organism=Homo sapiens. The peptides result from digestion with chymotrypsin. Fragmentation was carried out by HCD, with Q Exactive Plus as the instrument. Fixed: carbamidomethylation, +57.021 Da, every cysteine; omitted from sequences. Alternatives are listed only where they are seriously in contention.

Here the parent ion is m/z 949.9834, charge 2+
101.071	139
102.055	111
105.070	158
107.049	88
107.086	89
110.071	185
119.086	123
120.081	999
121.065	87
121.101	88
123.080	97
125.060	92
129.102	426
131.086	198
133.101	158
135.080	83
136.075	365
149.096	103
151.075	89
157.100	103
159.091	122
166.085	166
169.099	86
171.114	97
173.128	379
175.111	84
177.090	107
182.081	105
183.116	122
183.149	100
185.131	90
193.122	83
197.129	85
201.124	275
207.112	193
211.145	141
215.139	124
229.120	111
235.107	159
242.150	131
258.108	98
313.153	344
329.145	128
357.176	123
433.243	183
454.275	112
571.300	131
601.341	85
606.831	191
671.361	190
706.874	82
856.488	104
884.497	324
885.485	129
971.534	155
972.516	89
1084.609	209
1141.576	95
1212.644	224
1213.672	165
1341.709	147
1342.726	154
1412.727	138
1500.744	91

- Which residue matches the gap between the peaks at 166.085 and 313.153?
  The difference is 147.068, which corresponds to phenylalanine (F), residue mass 147.068.

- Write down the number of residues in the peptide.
  17 residues in total.

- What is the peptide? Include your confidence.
  SLPRFPSVSLQEASSFF
Posterior probability: 0.99

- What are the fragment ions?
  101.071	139 imm Q
102.055	111 imm E
105.070	158 none
107.049	88 none
107.086	89 none
110.071	185 none
119.086	123 none
120.081	999 imm F
121.065	87 none
121.101	88 none
123.080	97 none
125.060	92 none
129.102	426 none
131.086	198 none
133.101	158 none
135.080	83 none
136.075	365 none
149.096	103 none
151.075	89 none
157.100	103 none
159.091	122 none
166.085	166 y1
169.099	86 none
171.114	97 none
173.128	379 a2
175.111	84 none
177.090	107 none
182.081	105 none
183.116	122 b2-H2O
183.149	100 none
185.131	90 none
193.122	83 none
197.129	85 none
201.124	275 b2
207.112	193 none
211.145	141 none
215.139	124 none
229.120	111 none
235.107	159 none
242.150	131 none
258.108	98 none
313.153	344 y2
329.145	128 int(QEA)
357.176	123 none
433.243	183 none
454.275	112 b4
571.300	131 none
601.341	85 b5
606.831	191 b11^2
671.361	190 b12^2
706.874	82 b13^2
856.488	104 none
884.497	324 b8
885.485	129 none
971.534	155 b9
972.516	89 none
1084.609	209 b10
1141.576	95 none
1212.644	224 none
1213.672	165 none
1341.709	147 b12
1342.726	154 none
1412.727	138 b13
1500.744	91 none

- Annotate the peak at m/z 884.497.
  That peak, m/z 884.497, is b8: the first 8 residues (SLPRFPSV), charge 1+.

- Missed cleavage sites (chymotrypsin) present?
  2, on the C-terminal side of L10 and F16.

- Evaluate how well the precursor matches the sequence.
  The mass error is -2.7 ppm, as the calculated m/z is 949.9860.